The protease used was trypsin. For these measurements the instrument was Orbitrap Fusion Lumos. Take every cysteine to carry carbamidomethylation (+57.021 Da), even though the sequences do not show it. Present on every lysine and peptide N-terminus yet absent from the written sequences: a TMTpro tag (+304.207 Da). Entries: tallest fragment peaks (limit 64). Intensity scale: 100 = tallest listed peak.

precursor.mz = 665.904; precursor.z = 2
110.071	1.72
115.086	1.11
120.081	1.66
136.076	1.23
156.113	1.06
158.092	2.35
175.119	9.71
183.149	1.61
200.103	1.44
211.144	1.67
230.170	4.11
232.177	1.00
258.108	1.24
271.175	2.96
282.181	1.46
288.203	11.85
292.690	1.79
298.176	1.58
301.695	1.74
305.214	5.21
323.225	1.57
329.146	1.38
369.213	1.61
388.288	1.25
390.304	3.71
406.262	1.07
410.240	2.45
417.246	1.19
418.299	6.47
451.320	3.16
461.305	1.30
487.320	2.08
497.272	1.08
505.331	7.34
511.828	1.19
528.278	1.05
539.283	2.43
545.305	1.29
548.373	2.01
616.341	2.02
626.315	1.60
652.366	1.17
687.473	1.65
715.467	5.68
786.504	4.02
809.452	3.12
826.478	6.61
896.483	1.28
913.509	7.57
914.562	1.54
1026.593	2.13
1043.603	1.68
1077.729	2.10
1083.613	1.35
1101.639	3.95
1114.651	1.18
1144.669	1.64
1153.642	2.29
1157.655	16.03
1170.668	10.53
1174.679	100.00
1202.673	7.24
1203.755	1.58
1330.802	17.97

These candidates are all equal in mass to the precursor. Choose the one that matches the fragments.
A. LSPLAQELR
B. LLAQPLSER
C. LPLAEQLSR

(A)

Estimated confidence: high
Annotation: 158.092 y(1)-NH3 | 175.119 y(1) | 271.175 y(2)-NH3 | 282.181 internal PLA | 288.203 y(2) | 298.176 internal SPL | 305.214 cleaved tag | 329.146 internal AQE | 369.213 internal SPLA | 390.304 a(1) | 410.240 internal PLAQ | 417.246 y(3) | 418.299 b(1) | 487.320 b(2)-H2O | 505.331 b(2) | 528.278 y(4)-NH3 | 539.283 internal PLAQE | 545.305 y(4) | 616.341 y(5) | 652.366 internal PLAQEL | 687.473 a(4) | 715.467 b(4) | 786.504 b(5) | 809.452 y(7)-NH3 | 826.478 y(7) | 896.483 y(8)-NH3 | 913.509 y(8) | 914.562 b(6) | 1043.603 b(7) | 1330.802 parent